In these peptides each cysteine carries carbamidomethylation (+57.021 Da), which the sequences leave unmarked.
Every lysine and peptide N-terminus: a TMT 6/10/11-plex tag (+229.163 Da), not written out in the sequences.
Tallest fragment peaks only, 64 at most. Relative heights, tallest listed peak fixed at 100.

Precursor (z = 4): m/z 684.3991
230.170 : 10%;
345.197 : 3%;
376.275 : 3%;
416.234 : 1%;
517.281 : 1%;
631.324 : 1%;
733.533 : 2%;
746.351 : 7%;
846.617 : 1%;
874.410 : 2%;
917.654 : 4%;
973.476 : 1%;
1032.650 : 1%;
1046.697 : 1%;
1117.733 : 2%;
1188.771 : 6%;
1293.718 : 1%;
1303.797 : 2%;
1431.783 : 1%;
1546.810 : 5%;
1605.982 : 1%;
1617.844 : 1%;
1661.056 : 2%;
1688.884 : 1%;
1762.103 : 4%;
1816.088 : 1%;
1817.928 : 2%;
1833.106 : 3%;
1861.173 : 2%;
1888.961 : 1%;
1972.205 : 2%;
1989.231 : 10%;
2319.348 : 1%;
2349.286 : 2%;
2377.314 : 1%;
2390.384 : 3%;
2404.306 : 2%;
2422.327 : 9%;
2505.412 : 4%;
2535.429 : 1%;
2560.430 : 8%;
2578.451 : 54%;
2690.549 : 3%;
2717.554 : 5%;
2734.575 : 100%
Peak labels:
intact tag 230.17
b1+ 345.20
y1+ 376.28
b2+ 416.23
b3+ 517.28
b4+ 631.32
y2+ 733.53
b5+ 746.35
y3+ 846.62
b6+ 874.41
y4+ 917.65
b7+ 973.48
y5+ 1046.70
y6+ 1117.73
y7+ 1188.77
y8+ 1303.80
b9+ 1431.78
b10+ 1546.81
b11+ 1617.84
y9+ 1661.06
b12+ 1688.88
y10+ 1762.10
b13+ 1817.93
y11+ 1861.17
b14+ 1888.96
y12-NH3+ 1972.21
y12+ 1989.23
y15+ 2319.35
y16+ 2390.38
precursor+ 2734.58
Best match: DATNDQVTKDAAEAIKK [near certain]
Calculated mass: 2733.5684 Da | Mass error: -0.4 ppm | Explained intensity: 65% | Backbone bonds with an ion: 16 of 16 | Organism: Homo sapiens | Precursor neutral mass: 2733.567 Da | Order not fixed by the main ion series: none

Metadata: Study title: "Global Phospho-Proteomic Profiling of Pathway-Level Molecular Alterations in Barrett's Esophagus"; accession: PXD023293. Species: Homo sapiens. Recorded for this sample: material: esophageal biopsy; multiplexed: Barrett's esophagus, paired adjacent normal and non-Barrett's control biopsies. Peptides were produced with trypsin as the protease. The mass spectrometer was Q Exactive HF-X. These are deconvoluted peaks, so an ion of higher charge, the precursor included, can appear at its 1+ m/z.